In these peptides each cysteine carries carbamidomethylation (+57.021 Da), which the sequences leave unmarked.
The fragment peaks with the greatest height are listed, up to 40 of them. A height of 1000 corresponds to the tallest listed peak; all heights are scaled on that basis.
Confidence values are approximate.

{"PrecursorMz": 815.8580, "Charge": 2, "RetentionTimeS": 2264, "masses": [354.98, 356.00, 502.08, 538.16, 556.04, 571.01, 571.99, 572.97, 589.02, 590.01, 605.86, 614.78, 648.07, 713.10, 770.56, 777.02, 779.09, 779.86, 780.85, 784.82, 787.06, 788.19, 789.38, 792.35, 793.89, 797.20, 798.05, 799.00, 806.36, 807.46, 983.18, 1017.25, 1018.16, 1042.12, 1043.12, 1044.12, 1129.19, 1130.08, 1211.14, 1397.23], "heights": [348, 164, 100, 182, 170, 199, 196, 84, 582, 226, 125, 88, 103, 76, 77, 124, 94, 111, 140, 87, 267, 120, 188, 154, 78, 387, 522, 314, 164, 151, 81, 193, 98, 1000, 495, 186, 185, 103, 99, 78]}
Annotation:
* 648.07 = y6
* 777.02 = y7
* 1042.12 = y10
* 1129.19 = y11
* 502.08 = b5
* 589.02 = b6
* 983.18 = b10
* 1211.14 = b12
* 1397.23 = b14
* 571.01 = b6-H2O
* 590.01 = b6 M+1
* 1043.12 = y10 M+1
* 1130.08 = y11 M+1
Best candidate: DVSEASPPAEEVDASQ
Reliability: 0.90
Mods: none; Intensity explained: 41%; Bond coverage: 6 of 15; Residues the ladder does not order: D1-A5, P7-A9, E11-V12, D13-A14, S15-Q16

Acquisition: The proteins had been digested by trypsin. The spectra were recorded with CID fragmentation. MS2 resolution: low (0.5 m/z tolerance).